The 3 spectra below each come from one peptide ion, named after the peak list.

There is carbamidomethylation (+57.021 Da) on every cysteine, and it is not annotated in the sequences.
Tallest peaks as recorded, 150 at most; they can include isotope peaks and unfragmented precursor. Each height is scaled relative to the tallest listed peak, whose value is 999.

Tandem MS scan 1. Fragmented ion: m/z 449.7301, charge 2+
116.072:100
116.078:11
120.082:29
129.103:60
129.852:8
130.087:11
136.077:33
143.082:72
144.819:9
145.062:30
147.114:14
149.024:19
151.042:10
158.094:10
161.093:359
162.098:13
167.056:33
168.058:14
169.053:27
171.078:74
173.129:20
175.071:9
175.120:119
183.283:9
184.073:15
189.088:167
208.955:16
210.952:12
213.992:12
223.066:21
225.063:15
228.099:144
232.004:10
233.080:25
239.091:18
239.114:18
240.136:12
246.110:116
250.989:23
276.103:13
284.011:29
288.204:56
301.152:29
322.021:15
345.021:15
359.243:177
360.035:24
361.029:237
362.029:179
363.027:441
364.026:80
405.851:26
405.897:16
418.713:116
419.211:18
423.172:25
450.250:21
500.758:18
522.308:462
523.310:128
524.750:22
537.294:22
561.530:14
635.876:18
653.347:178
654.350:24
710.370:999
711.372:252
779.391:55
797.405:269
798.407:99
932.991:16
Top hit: TSGMYAIR
Probability correct: 99%
PTMs: none
Protein match: Angiopoietin-related protein 3 (ANGPTL3, Q9Y5C1)
Observed mass: 897.446 Da
Peak labels:
| m/z | ion |
|---|---|
| 175.120 | y1 |
| 288.204 | y2 |
| 359.243 | y3 |
| 522.308 | y4 |
| 653.347 | y5 |
| 710.370 | y6 |
| 797.405 | y7 |
| 189.088 | b2 |
| 246.110 | b3 |
| 158.094 | y1-NH3 |
| 779.391 | y7-H2O |
| 171.078 | b2-H2O |
| 228.099 | b3-H2O |
| 161.093 | a2 |
| 145.062 | internal SG |
| 276.103 | internal SGM |
| 423.172 | internal GMYA |
| 136.077 | imm Y |
| 162.098 | a2 M+1 |
| 523.310 | y4 M+1 |
| 654.350 | y5 M+1 |
| 711.372 | y6 M+1 |
| 798.407 | y7 M+1 |

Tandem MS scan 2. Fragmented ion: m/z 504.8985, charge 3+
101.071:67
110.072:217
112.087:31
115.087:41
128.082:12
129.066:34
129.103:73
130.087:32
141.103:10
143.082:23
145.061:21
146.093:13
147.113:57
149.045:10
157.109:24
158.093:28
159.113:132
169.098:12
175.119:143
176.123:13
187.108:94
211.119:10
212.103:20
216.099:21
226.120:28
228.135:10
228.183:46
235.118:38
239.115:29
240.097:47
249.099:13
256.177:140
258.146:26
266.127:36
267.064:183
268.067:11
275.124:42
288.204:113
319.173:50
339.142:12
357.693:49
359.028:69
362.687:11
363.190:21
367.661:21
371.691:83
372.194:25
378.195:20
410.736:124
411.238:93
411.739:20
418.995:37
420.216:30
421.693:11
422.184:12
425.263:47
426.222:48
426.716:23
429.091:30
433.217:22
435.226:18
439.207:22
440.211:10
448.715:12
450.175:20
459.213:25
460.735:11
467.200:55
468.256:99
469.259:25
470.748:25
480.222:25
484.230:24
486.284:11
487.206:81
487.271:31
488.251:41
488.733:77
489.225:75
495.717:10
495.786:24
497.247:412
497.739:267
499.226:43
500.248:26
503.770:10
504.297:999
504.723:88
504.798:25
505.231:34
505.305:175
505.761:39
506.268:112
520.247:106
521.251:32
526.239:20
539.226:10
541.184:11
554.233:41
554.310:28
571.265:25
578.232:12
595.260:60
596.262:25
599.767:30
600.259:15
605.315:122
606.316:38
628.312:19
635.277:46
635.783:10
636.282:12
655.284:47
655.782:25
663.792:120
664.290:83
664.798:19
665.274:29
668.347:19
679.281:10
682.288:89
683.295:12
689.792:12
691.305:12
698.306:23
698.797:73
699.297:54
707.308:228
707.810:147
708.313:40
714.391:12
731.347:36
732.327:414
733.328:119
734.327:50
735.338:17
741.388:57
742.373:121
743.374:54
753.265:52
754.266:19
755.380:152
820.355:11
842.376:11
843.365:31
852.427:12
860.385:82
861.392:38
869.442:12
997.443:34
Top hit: VSGASNHQPN(deam)SNSGR
Probability correct: 98%
PTMs: deamidation on N10
Protein match: Isoleucine--tRNA ligase, mitochondrial (IARS2, Q9NSE4)
Observed mass: 1511.674 Da
Peak labels:
| m/z | ion |
|---|---|
| 175.119 | y1 |
| 319.173 | y3 |
| 433.217 | y4 |
| 520.247 | y5 |
| 635.277 | y6 |
| 732.327 | y7 |
| 860.385 | y8 |
| 997.443 | y9 |
| 499.226 | y9++ |
| 599.767 | y11++ |
| 663.792 | y13++ |
| 707.308 | y14++ |
| 187.108 | b2 |
| 157.109 | y1-H2O |
| 158.093 | y1-NH3 |
| 842.376 | y8-H2O |
| 843.365 | y8-NH3 |
| 421.693 | y8-H2O++ |
| 422.184 | y8-NH3++ |
| 655.284 | y13-NH3++ |
| 698.306 | y14-H2O++ |
| 698.797 | y14-NH3++ |
| 169.098 | b2-H2O |
| 226.120 | b3-H2O |
| 159.113 | a2 |
| 216.099 | internal SGA |
| 339.142 | internal SNH |
| 467.200 | internal SNHQ |
| 101.071 | imm Q |
| 110.072 | imm H |
| 112.087 | imm R-NH3 |
| 176.123 | y1 M+1 |
| 521.251 | y5 M+1 |
| 636.282 | y6 M+1 |
| 655.782 | y13-NH3++ M+1 |
| 664.290 | y13++ M+1 |
| 699.297 | y14-NH3++ M+1 |
| 707.810 | y14++ M+1 |
| 708.313 | y14++ M+2 |
| 733.328 | y7 M+1 |
| 734.327 | y7 M+2 |
| 861.392 | y8 M+1 |

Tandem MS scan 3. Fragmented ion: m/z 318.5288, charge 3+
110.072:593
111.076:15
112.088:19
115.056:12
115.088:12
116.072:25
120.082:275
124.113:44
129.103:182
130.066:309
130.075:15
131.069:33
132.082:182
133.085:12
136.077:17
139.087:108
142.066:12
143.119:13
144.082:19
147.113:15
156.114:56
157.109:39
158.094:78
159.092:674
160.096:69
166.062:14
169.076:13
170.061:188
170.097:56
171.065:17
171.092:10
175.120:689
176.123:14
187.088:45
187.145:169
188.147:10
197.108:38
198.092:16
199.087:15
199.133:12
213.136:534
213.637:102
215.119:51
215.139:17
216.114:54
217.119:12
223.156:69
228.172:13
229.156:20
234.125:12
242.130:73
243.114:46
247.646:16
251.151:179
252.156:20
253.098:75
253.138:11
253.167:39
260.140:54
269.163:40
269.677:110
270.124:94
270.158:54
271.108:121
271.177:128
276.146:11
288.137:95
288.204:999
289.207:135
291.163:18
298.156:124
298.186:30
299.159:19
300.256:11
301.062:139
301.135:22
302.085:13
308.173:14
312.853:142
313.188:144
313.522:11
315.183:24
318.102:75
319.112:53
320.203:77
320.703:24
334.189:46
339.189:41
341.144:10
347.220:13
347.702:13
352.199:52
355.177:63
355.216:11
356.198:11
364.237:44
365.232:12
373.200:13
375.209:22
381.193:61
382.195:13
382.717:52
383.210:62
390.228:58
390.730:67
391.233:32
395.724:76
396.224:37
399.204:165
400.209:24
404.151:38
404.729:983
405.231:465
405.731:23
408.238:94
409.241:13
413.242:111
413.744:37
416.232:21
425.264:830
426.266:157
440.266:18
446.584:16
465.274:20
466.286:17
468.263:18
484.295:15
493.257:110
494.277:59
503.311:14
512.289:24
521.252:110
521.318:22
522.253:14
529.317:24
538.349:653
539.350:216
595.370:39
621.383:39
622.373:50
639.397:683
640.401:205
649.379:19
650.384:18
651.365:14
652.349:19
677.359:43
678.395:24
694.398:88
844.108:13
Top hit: KWTLHLR
Probability correct: 99%
PTMs: none
Protein match: T-cell surface protein tactile (CD96, P40200)
Observed mass: 952.565 Da
Peak labels:
| m/z | ion |
|---|---|
| 175.120 | y1 |
| 288.204 | y2 |
| 425.264 | y3 |
| 213.136 | y3++ |
| 538.349 | y4 |
| 269.677 | y4++ |
| 639.397 | y5 |
| 320.203 | y5++ |
| 413.242 | y6++ |
| 315.183 | b2 |
| 158.094 | b2++ |
| 416.232 | b3 |
| 529.317 | b4 |
| 157.109 | y1-H2O |
| 271.177 | y2-NH3 |
| 408.238 | y3-NH3 |
| 521.318 | y4-NH3 |
| 621.383 | y5-H2O |
| 622.373 | y5-NH3 |
| 404.729 | y6-NH3++ |
| 298.156 | b2-NH3 |
| 399.204 | b3-NH3 |
| 512.289 | b4-NH3 |
| 312.853 | p-NH3+++ |
| 187.145 | internal TL-CO |
| 215.139 | internal TL |
| 223.156 | internal LH-CO |
| 251.151 | internal LH |
| 260.140 | internal WT-CO |
| 270.124 | internal WT-H2O |
| 288.137 | internal WT |
| 334.189 | internal TLH-H2O |
| 352.199 | internal TLH |
| 364.237 | internal LHL |
| 110.072 | imm H |
| 112.088 | imm R-NH3 |
| 159.092 | imm W |
| 111.076 | imm H M+1 |
| 160.096 | imm W M+1 |
| 176.123 | y1 M+1 |
| 188.147 | internal TL-CO M+1 |
| 213.637 | y3++ M+1 |
| 252.156 | internal LH M+1 |
| 289.207 | y2 M+1 |
| 299.159 | b2-NH3 M+1 |
| 313.188 | p-NH3+++ M+1 |
| 313.522 | p-NH3+++ M+2 |
| 320.703 | y5++ M+1 |
| 400.209 | b3-NH3 M+1 |
| 405.231 | y6-NH3++ M+1 |
| 405.731 | y6-NH3++ M+2 |
| 409.241 | y3-NH3 M+1 |
| 413.744 | y6++ M+1 |
| 426.266 | y3 M+1 |
| 539.350 | y4 M+1 |
| 640.401 | y5 M+1 |

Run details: Taxon: Homo sapiens. The method of fragmentation was HCD.